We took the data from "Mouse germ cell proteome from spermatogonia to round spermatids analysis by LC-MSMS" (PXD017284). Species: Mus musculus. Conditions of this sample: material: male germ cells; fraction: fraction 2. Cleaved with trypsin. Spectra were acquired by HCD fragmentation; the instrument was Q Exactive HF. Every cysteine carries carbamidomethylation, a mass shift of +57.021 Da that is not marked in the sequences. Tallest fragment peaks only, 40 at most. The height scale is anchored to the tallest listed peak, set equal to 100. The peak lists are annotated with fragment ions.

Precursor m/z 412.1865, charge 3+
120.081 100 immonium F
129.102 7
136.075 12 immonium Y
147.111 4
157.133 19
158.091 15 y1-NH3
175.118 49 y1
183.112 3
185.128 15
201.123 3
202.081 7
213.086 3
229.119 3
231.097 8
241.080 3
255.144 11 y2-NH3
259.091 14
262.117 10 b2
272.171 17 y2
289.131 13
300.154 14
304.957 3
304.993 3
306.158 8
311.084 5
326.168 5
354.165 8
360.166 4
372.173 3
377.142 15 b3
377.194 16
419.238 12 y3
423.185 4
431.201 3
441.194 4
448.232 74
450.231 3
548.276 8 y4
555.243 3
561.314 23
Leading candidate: FNDYFEFPR (prob. 0.99)
PTMs: none
Chemical formula: C60H75N13O16
Explained intensity: 46%
Cleavages seen: 6 of 8
Probable co-eluting peptide: EELSNVLAAMR (3+, m/z 411.55): 259.091 [b2] | 306.158 [y2] | 372.173 [b3] | 377.194 [y3] | 448.232 [y4] | 561.314 [y5]